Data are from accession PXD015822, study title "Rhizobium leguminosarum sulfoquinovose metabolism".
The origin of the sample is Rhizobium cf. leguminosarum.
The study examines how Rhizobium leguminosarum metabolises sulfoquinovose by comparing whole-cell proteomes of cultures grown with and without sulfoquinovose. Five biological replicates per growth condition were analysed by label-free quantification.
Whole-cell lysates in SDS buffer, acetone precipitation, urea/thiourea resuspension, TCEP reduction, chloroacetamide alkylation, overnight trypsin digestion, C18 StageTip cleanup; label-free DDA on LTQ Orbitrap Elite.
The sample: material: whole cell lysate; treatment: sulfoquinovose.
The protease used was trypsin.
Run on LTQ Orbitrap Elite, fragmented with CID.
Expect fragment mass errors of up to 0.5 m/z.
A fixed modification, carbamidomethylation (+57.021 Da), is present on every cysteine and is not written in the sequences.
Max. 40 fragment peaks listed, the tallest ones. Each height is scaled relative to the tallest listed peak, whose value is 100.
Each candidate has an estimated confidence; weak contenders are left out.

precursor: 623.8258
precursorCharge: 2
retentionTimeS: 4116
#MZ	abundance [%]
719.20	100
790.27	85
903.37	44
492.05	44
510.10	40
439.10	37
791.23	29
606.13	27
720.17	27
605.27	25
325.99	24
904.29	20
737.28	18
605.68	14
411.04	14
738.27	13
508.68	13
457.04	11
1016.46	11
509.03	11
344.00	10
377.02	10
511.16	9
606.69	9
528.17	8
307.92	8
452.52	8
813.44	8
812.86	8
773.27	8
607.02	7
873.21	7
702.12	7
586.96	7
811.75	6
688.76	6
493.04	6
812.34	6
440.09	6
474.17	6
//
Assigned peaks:
377.02 y3
492.05 y4
605.27 y5
719.20 y6
790.27 y7
903.37 y8
1016.46 y9
508.68 y9^2
344.00 b3
457.04 b4
528.17 b5
474.17 y4-H2O
702.12 y6-NH3
773.27 y7-NH3
325.99 b3-H2O
439.10 b4-H2O
510.10 b5-H2O
737.28 b7-H2O
440.09 b4-H2O isotope
493.04 y4 isotope
511.16 b5-H2O isotope
720.17 y6 isotope
791.23 y7 isotope
904.29 y8 isotope
First choice: ETILANIDMAR
Match confidence: 50%
Alternative assignments: ETILANLDMAR, 50%
Precursor neutral mass: 1245.637 Da